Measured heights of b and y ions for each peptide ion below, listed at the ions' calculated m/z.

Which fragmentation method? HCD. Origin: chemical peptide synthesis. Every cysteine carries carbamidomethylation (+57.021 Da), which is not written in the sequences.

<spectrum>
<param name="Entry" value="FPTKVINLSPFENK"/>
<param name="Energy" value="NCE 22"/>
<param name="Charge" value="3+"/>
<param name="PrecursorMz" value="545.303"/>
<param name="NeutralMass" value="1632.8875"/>
<mass>147.113 245.128 261.156 317.663 343.715 346.176 361.179 390.198 400.737 417.721 457.279 474.271 500.795 537.267 549.321 573.340 634.320 644.867 686.424 687.377 695.390 721.352 743.917 800.466 834.436 913.551 948.479 1000.583</mass>
<relInt>1 5 5 30 1 1 10 1 5 1 13 1 34 4 1 2 100 1 3 4 23 25 39 7 7 7 3 9</relInt>
<assignment>"y1" "b2" "y2" "y5(2+)" "b6(2+)" "b3" "y6(2+)" "y3" "b7(2+)" "y7(2+)" "b8(2+)" "b4" "b9(2+)" "y4" "b10(2+)" "b5" "y5" "y11(2+)" "b6" "b12(2+)" "y12(2+)" "y6" "y13(2+)" "b7" "y7" "b8" "y8" "b9"</assignment>
</spectrum>

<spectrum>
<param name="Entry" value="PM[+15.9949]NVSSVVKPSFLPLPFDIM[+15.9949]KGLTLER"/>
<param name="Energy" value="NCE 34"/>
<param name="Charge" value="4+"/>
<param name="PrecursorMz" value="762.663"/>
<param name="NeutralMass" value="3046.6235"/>
<mass>175.119 245.095 304.162 359.138 408.751 417.246 458.207 482.268 518.293 528.281 538.810 545.239 596.324 631.377 632.271 645.332 688.399 697.383 701.874 718.384 731.339 750.400 774.926 806.942 816.494 823.453 830.408 879.995 953.529 958.503 958.511 963.529 1045.571 1076.613 1191.640 1338.709 1435.761 1645.898</mass>
<relInt>62 60 7 39 9 40 66 30 13 12 17 19 7 9 13 10 65 8 7 100 24 10 8 5 35 60 24 9 5 9 9 17 18 8 8 6 22 11</relInt>
<assignment>"y1" "b2" "y2" "b3" "y7(2+)" "y3" "b4" "y8(2+)" "y4" "b10(2+)" "y9(2+)" "b5" "y10(2+)" "y5" "b6" "b12(2+)" "y6" "y18(3+)" "b13(2+)" "y12(2+)" "b7" "b14(2+)" "y13(2+)" "b15(2+)" "y7" "y14(2+)" "b8" "y15(2+)" "y16(2+)" "b9" "b26(3+)" "y8" "y18(2+)" "y9" "y10" "y11" "y12" "y14"</assignment>
</spectrum>

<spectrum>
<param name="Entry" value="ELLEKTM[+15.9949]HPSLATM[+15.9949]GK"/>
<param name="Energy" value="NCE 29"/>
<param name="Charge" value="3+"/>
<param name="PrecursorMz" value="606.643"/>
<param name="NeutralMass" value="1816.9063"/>
<mass>147.113 204.134 243.134 351.170 410.715 499.752 523.254 548.279 591.795 603.286 636.339 667.334 723.371 731.855 788.397 820.423 836.408 844.939 998.498</mass>
<relInt>20 11 48 5 100 15 15 5 5 21 20 33 88 33 77 49 9 6 20</relInt>
<assignment>"y1" "y2" "b2" "y3" "y8(2+)" "b8(2+)" "y5" "b9(2+)" "b10(2+)" "y11(2+)" "y6" "y12(2+)" "y7" "y13(2+)" "y14(2+)" "y8" "b15(2+)" "y15(2+)" "b8"</assignment>
</spectrum>

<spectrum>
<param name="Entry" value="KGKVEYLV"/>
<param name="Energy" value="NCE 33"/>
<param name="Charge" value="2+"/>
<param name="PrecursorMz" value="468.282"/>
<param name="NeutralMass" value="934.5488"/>
<mass>118.086 186.124 231.170 314.219 353.200 394.234 409.742 413.287 523.276 542.330 705.393 807.461 818.477</mass>
<relInt>100 10 85 20 31 4 43 11 3 32 88 19 54</relInt>
<assignment>"y1" "b2" "y2" "b3" "b6(2+)" "y3" "b7(2+)" "b4" "y4" "b5" "b6" "y7" "b7"</assignment>
</spectrum>

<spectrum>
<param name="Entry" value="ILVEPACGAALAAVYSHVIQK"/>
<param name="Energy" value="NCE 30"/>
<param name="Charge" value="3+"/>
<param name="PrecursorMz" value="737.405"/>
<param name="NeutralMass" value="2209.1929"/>
<mass>147.113 227.175 244.166 275.171 326.244 356.211 388.255 437.743 455.286 487.324 522.795 558.314 614.856 624.383 650.375 685.893 711.415 714.404 794.419 829.938 874.478 878.464 911.466 942.985 973.547 982.503 992.520 1044.584 1049.062 1115.621 1228.705 1299.742 1370.779 1427.801 1587.831</mass>
<relInt>4 92 1 8 24 4 9 2 12 3 2 2 2 5 3 2 9 8 12 7 15 100 1 17 9 3 18 14 2 17 8 7 2 4 2</relInt>
<assignment>"y1" "b2" "y4(2+)" "y2" "b3" "y6(2+)" "y3" "y7(2+)" "b4" "y4" "y9(2+)" "y10(2+)" "y11(2+)" "y5" "y12(2+)" "y13(2+)" "y6" "y14(2+)" "y15(2+)" "y16(2+)" "y7" "y17(2+)" "b9" "y18(2+)" "y8" "b10" "y19(2+)" "y9" "y20(2+)" "y10" "y11" "y12" "y13" "y14" "y15"</assignment>
</spectrum>

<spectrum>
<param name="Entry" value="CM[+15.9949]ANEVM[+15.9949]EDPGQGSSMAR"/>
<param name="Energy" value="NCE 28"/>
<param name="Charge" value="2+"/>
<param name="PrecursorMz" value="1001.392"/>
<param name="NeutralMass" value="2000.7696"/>
<mass>308.073 379.110 493.153 608.282 622.196 721.264 890.415 1005.442 1112.369 1134.484 1281.520 1380.588</mass>
<relInt>8 7 6 23 16 15 100 17 23 5 23 8</relInt>
<assignment>"b2" "b3" "b4" "y6" "b5" "b6" "y9" "y10" "b9" "y11" "y12" "y13"</assignment>
</spectrum>